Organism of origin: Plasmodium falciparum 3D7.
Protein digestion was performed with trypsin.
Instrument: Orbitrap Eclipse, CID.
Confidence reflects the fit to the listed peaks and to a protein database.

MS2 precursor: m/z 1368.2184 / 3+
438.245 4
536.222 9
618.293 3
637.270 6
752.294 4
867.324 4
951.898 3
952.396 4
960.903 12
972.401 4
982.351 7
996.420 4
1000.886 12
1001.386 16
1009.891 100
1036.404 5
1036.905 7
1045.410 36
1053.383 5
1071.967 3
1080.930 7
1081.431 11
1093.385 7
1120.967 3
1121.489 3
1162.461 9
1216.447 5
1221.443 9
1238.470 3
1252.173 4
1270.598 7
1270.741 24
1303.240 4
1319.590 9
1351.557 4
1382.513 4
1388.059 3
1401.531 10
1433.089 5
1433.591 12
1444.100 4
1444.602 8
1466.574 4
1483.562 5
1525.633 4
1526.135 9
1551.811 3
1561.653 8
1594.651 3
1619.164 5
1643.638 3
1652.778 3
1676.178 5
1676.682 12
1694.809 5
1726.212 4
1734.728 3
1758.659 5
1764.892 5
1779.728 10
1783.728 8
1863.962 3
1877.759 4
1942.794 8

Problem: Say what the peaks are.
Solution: 1009.891 (y16^2) | 1045.410 (y17^2) | 1001.386 (y16-NH3^2) | 1000.886 (y16-H2O^2) | 960.903 (y16-H3PO4^2) | 1676.682 (b29^2 iso1) | 1433.591 (b25^2 iso1) | 1081.431 (y18^2 iso1) | 1779.728 (b16) | 1401.531 (y11) | 1162.461 (y19^2) | 1221.443 (y10-NH3) | 1526.135 (y25^2 iso1) | 536.222 (y4) | 1444.602 (y24^2 iso1) | 1942.794 (b17) | 982.351 (b9) | 1093.385 (y9-NH3) | 1080.930 (y18^2) | 1036.905 (y17-NH3^2) | 637.270 (y5) | 1758.659 (y14) | 1676.178 (b29^2) | 1053.383 (b10) | 1036.404 (y17-H2O^2) | 1433.089 (b25^2) | 1216.447 (b11) | 752.294 (b7) | 438.245 (y4-H3PO4) | 867.324 (b8) | 996.420 (y17-H3PO4^2) | 1525.633 (y25^2) | 1444.100 (y24^2) | 1351.557 (b24^2) | 1594.651 (b14) | 1643.638 (y13) | 1238.470 (y10)

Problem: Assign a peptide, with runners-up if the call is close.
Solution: (ac)-GSYGMDVDDAYLHQGQYAAPYDNQYQQDDDTPS(ph)PR, very high

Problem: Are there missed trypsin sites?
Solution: Missed sites: 0.